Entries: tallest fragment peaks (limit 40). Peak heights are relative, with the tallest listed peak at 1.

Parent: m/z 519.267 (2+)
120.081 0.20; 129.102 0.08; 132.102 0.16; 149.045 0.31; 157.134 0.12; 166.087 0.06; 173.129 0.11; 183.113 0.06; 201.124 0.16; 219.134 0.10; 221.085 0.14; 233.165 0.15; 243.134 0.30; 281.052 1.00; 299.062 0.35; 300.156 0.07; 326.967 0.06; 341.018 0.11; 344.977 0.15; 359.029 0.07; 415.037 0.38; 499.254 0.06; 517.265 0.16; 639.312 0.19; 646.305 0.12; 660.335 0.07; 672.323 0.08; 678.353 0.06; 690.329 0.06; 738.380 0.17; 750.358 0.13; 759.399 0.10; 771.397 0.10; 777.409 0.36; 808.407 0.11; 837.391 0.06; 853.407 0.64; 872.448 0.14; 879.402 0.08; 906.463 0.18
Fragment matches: y1 +F at 166.087, y5 at 639.312, y6 +V at 738.380, y7 +D at 853.407, b3 +ALD at 300.156, b8 at 872.448, a2 at 157.134, imm F at 120.081
Possible peptides:
1) ALDVTRESF - 98%
Modified residues: none | Chemical formula: C45H72N12O16 | Calculated mass: 1036.5189 Da | Explained intensity: 23% | Bond coverage: 4 of 8 | Measured neutral mass: 1036.519 Da | Order not shown by the fragments: A1-L2, T5-S8

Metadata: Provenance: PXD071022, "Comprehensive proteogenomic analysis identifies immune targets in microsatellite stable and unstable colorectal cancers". The biological source of the sample is Homo sapiens. Sample conditions: material: primary tumor tissue (colon); clinical group: gastrointestinal stromal tumor; extract: HLA class I peptides (W6/32 immunoprecipitation). Peptides analyzed as is, no protease digest. Which instrument? Orbitrap Ascend.